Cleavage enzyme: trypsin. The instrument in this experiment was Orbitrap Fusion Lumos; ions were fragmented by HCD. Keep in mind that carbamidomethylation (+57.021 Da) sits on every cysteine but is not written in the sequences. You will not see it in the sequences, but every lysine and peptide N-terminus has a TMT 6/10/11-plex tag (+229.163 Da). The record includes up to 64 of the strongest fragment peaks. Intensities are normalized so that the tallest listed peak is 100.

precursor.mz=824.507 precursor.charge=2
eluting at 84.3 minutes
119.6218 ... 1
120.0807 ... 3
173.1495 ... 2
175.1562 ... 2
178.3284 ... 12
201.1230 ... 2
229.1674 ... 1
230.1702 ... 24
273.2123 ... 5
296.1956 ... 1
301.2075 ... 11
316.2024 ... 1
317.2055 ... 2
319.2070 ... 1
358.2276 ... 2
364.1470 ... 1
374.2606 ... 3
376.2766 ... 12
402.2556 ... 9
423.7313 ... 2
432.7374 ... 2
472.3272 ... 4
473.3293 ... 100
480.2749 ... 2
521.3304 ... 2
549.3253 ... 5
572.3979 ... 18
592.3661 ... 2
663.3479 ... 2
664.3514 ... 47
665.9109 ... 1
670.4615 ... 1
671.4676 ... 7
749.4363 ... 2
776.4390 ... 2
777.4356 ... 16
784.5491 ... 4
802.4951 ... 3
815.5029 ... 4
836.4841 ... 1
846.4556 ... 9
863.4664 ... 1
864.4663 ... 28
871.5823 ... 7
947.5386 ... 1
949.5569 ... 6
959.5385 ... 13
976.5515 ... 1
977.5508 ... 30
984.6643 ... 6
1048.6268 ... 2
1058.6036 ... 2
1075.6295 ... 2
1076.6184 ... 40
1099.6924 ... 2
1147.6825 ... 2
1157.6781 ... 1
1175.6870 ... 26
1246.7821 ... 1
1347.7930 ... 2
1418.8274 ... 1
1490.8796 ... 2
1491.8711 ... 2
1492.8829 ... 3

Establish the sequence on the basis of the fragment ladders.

The neutral mass calculated from the precursor m/z 824.507 and charge 2+ is 1646.999 Da.

The y ions, taken from the C-terminus, build up from water plus a proton (19.018):
y1 376.2766: +357.2588 = K(+229.16)
y2 473.3293: +97.0527 = P
y3 572.3979: +99.0686 = V
y4 671.4676: +99.0697 = V
y5 784.5491: +113.0815 = L/I
y6 871.5823: +87.0332 = S
y7 984.6643: +113.0820 = L/I
y8 1099.6924: +115.0281 = D
From the final y ion to the full peptide (MH+): 548.31 = possibly R + Y, after taking off the terminal +229.16 (order not shown)

The b-ion series, read from the N-terminus, with a start of 1.007 (one proton):
b1 301.2075: +300.2002 = A with the terminal +229.16
b2 402.2556: +101.0481 = T
b3 549.3253: +147.0697 = F
b4 664.3514: +115.0261 = D
b5 777.4356: +113.0842 = L/I
b6 864.4663: +87.0307 = S
b7 977.5508: +113.0845 = L/I
b8 1076.6184: +99.0676 = V
b9 1175.6870: +99.0686 = V
Gap from the last b ion to MH+ - H2O: 454.31 = possibly K(+229.16) + P (order not shown)

Matched peptide: ATFDISLVVPK. Calculated mass: 1647.001 Da. Telling L from I takes more than these masses.

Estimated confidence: very high, 99%
Peak labels:
- 120.0807: imm F
- 201.1230: IS internal
- 230.1702: whole tag
- 273.2123: a1
- 296.1956: VVP internal
- 301.2075: b1
- 374.2606: a2
- 376.2766: y1
- 402.2556: b2
- 473.3293: y2
- 521.3304: a3
- 549.3253: b3
- 572.3979: y3
- 664.3514: b4
- 671.4676: y4
- 749.4363: a5
- 777.4356: b5
- 784.5491: y5
- 815.5029: precursor-H2O^2
- 846.4556: b6-H2O
- 864.4663: b6
- 871.5823: y6
- 949.5569: a7
- 959.5385: b7-H2O
- 977.5508: b7
- 984.6643: y7
- 1048.6268: a8
- 1058.6036: b8-H2O
- 1076.6184: b8
- 1099.6924: y8
- 1157.6781: b9-H2O
- 1175.6870: b9